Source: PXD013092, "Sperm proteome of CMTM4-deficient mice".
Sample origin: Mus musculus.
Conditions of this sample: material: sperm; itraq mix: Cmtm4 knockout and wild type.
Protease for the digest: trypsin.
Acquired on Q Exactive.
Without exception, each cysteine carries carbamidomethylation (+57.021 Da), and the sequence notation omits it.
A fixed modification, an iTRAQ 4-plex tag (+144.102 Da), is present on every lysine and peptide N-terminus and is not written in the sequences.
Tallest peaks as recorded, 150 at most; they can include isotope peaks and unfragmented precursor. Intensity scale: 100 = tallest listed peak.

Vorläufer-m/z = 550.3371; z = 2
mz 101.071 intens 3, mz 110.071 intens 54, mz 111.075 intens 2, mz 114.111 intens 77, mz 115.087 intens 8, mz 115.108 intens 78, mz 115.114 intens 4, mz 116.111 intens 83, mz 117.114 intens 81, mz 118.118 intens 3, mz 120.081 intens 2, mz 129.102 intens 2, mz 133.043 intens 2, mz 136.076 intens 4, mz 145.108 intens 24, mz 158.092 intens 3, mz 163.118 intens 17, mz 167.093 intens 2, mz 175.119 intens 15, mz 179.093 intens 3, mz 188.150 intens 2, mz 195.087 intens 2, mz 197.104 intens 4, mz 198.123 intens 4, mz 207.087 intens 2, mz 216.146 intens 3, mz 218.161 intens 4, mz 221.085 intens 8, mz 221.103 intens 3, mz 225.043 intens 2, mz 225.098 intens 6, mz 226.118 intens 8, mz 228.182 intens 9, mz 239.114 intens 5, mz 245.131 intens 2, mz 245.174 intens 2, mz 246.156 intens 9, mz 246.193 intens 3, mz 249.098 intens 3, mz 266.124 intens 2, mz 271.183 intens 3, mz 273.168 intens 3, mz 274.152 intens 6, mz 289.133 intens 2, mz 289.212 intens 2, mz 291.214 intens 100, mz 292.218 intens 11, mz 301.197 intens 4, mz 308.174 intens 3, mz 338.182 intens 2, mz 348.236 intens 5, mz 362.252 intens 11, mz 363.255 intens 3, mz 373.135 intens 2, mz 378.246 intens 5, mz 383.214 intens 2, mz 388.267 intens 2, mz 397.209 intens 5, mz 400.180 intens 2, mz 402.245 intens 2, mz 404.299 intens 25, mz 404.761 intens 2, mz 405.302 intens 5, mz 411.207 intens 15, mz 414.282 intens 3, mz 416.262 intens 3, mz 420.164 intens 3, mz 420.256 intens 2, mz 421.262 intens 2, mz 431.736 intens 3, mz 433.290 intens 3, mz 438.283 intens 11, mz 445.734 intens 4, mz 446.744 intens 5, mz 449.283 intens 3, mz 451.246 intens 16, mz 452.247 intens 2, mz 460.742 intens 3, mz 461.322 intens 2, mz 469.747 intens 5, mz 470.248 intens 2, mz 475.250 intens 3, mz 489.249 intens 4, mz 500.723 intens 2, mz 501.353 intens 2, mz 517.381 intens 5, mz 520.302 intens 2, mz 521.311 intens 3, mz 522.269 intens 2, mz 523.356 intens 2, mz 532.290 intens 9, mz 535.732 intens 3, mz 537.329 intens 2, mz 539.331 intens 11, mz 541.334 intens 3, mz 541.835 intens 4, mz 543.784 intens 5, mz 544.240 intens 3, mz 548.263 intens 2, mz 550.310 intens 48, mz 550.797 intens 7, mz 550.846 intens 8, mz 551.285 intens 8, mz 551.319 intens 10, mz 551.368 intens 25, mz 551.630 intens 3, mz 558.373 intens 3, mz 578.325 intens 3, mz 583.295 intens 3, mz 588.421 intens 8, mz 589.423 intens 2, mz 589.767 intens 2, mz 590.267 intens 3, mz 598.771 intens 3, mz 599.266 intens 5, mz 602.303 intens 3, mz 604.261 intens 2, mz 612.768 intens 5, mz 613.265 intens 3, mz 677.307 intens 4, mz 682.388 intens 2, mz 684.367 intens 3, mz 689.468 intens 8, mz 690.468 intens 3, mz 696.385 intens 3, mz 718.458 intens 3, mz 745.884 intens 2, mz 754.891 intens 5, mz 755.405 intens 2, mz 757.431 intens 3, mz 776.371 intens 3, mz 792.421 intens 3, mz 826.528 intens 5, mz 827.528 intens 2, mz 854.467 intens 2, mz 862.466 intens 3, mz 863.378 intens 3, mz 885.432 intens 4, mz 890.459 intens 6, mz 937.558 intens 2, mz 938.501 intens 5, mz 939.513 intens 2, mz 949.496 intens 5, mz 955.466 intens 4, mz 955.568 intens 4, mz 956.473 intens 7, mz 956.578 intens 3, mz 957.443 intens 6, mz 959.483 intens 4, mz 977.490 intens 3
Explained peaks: y(1)+ +K at 291.214; y(2)+ +L at 404.299; y(3)+ +L at 517.381; y(4)+ +A at 588.421; y(5)+ +T at 689.468; y(6)+ +H at 826.528; b(1)+ +E at 274.152; b(2)+ +H at 411.207; b(4)+ +TA at 583.295; b(5)+ +L at 696.385; y(6)-H2O++ at 404.761; a(1)+ at 246.156; a(2)+ at 383.214; prec-H2O++ at 541.334; imm(H) at 110.071; whole tag at 145.108; reporter ion at 114.111; reporter ion at 115.108; reporter ion at 115.114; reporter ion at 116.111; reporter ion at 117.114; imm(H) isotope at 111.075; reporter ion isotope at 118.118; y(1)+ isotope at 292.218; y(2)+ isotope at 405.302; prec-H2O++ isotope at 541.835; y(4)+ isotope at 589.423; y(5)+ isotope at 690.468; y(6)+ isotope at 827.528
ID: EHTALLK, 0.99
Chemical formula: C44[13C]6H86N12[15N]2O13
Monoisotopic mass: 1098.6641 Da
Matched intensity: 53%
Backbone bonds with an ion: 6 of 6
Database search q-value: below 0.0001
Protein: Large ribosomal subunit protein eL33 (Rpl35a, O55142)
Position in protein: 23-29
Precursor neutral mass: 1098.660 Da